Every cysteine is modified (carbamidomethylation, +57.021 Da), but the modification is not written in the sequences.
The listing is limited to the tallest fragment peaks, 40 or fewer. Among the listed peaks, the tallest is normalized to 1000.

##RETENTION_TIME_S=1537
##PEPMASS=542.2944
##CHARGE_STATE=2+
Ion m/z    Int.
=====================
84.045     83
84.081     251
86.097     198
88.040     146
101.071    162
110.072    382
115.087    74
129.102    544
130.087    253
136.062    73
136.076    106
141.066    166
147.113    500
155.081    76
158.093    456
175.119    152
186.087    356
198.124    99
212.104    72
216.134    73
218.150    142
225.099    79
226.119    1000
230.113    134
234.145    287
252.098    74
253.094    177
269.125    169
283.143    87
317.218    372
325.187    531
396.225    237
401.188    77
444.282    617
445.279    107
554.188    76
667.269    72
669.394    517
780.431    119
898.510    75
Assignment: NATQPQPLSK
Confidence: secure, 99%
Mods: none
Calculated mass: 1082.5720 Da
Error: +2.1 ppm
Share of listed intensity explained: 50%
Species: Caenorhabditis elegans
Measured neutral mass: 1082.574 Da
Residues the ladder does not order: N1-A2, T3-Q4, P5-Q6, P7-L8
Peak identities: y1 147.113, y2 234.145, y4 444.282, y6 669.394, b2 186.087, y1-H2O 129.102, y1-NH3 130.087, y2-H2O 216.134, y7-NH3 780.431, b3-H2O 269.125, a2 158.093, immonium Q-NH3 84.045, immonium K-NH3 84.081, immonium L/I 86.097, immonium Q 101.071

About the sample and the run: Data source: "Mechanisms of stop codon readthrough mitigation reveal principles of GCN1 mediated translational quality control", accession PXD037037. The study's record names Caenorhabditis elegans and Homo sapiens. Digestion protease: trypsin. Setup: Q Exactive HF, HCD.